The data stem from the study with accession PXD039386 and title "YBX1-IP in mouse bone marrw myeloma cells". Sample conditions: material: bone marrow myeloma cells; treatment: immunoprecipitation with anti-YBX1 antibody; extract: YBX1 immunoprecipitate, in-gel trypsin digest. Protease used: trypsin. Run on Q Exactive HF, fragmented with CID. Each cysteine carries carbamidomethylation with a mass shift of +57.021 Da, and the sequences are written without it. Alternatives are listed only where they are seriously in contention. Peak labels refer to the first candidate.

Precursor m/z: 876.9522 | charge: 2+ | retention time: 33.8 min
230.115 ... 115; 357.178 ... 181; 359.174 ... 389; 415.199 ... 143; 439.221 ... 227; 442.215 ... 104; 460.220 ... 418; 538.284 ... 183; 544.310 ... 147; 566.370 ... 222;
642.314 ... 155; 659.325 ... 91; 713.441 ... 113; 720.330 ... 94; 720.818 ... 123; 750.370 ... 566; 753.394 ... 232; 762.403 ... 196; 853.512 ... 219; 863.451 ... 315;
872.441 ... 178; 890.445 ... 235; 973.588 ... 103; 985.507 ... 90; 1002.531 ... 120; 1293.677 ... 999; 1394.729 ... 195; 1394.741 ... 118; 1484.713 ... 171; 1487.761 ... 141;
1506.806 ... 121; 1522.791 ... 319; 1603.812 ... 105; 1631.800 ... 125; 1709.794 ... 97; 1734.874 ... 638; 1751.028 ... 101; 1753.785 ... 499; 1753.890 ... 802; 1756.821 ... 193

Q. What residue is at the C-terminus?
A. Lysine, i.e. K.

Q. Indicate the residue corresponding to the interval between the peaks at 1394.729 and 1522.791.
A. The spacing of 128.062 matches glutamine (Q), whose residue mass is 128.059.

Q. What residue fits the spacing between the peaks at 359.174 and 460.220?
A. A difference of 101.046 is observed; it matches threonine (T), residue mass 101.048.

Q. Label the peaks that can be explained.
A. 1293.677: y11; 750.370: y6; 460.220: b4; 359.174: b3; 1522.791: y13; 863.451: y7; 890.445: b8; 753.394: y13-NH3++; 439.221: y3; 1394.729: y12; 538.284: y4; 872.441: b8-H2O; 544.310: PYGII internal; 230.115: QT internal; 1603.812: y14-H2O; 442.215: b4-H2O; 720.330: b6; 985.507: b9-H2O

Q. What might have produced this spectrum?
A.
- MVQTPYGIIPDVYEK | 99%

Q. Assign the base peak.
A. m/z 1293.677: y11, the last 11 residues (PYGIIPDVYEK), charge 1+.